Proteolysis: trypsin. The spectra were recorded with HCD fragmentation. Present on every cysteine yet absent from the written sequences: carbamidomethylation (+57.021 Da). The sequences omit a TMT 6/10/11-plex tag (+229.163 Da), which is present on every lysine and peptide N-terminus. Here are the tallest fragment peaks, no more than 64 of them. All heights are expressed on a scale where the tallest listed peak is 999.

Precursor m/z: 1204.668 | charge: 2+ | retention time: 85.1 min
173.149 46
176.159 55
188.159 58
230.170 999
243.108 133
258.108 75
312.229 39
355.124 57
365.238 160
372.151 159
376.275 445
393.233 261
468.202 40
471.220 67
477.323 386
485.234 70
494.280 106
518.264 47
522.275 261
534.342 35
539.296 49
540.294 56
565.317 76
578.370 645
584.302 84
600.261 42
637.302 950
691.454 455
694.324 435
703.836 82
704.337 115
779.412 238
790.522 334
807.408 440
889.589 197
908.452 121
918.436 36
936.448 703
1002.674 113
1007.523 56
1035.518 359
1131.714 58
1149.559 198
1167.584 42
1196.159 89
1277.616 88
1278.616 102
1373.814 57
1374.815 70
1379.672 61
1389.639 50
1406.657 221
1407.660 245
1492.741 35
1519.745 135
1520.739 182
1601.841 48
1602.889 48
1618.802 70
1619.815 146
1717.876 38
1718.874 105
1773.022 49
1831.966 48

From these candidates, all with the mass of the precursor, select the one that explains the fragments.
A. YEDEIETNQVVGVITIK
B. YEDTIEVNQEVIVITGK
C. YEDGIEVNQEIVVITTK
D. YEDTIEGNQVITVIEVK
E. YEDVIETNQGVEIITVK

Answer: C, YEDGIEVNQEIVVITTK. Compare the matched b and y ions: 4 for A, 5 for B, 22 for C, 4 for D and 4 for E.

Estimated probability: 0.99
Marked peaks:
230.17 → tag ion
637.30 → b3
936.45 → b6
578.37 → y3
691.45 → y4
376.28 → y1
807.41 → b5
694.32 → b4
477.32 → y2
1035.52 → b7
790.52 → y5
393.23 → b1
522.28 → b2
1407.66 → b10 iso1
779.41 → a5
1406.66 → b10
1149.56 → b8
889.59 → y6
1520.74 → b11 iso1
365.24 → a1
372.15 → internal NQE
1519.75 → b11
243.11 → internal NQ
908.45 → a6
1002.67 → y7
494.28 → a2
1278.62 → b9 iso1
1196.16 → p-NH3++
1277.62 → b9
258.11 → internal QE
1374.82 → y10 iso1
1618.80 → b12
485.23 → internal NQEI
471.22 → internal EVNQ
1131.71 → y8
1373.81 → y10
1007.52 → a7
1389.64 → b10-NH3
312.23 → internal IVV
1717.88 → b13
918.44 → b6-H2O